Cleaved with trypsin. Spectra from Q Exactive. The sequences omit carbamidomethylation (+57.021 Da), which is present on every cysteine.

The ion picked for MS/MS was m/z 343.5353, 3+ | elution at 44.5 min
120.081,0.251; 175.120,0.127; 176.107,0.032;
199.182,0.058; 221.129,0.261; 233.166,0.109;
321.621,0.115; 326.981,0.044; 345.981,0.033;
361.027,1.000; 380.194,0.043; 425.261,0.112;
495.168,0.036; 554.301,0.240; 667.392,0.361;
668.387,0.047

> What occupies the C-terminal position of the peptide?
Residue: arginine (R).

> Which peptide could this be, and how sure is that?
#1 TFILEHIR: near certain

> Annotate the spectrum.
120.081 (imm. F), 175.120 (y1), 221.129 (a2), 380.194 (int. LEH), 425.261 (y3), 554.301 (y4), 667.392 (y5)

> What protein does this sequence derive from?
Transcriptional regulator, IclR family (BruAb2_0217, Q579M4), residues 189 to 196.

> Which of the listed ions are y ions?
y1, y3, y4 and y5.